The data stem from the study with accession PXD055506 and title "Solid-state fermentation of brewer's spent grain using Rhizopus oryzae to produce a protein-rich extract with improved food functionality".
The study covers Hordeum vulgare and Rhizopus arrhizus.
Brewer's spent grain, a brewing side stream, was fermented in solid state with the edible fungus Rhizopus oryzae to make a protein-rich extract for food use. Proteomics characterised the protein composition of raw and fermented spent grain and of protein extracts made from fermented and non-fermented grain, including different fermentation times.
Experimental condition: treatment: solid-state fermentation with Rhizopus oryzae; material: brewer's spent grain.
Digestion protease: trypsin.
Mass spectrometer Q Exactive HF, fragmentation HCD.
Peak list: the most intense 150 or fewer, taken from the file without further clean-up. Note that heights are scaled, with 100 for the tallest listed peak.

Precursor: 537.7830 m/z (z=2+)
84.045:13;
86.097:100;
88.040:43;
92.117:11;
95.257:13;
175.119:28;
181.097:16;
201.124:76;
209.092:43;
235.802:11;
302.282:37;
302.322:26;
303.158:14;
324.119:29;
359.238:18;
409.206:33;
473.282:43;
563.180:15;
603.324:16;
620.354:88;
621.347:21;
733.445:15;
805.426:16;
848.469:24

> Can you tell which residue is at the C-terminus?
Residue: arginine (R).

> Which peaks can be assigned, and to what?
175.119 [y1], 359.238 [y3], 473.282 [y4], 620.354 [y5], 733.445 [y6], 848.469 [y7], 603.324 [y5-17], 209.092 [b2-18], 324.119 [b3-18], 84.045 [imm. E-18], 86.097 [imm. L/I], 88.040 [imm. D]

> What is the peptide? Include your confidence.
{"EPDIFNAIR": "near certain, 99%"}

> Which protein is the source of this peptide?
Phosphoenolpyruvate carboxykinase (ATP) (G6F64_004881, A0A9P6XBX0, Rhizopus oryzae), residues 306 to 314; number of other genes with the same peptide: 3.

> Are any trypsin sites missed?
It has none.

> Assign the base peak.
Assignment for m/z 86.097: imm. L/I, i.e. the immonium ion of leucine or isoleucine.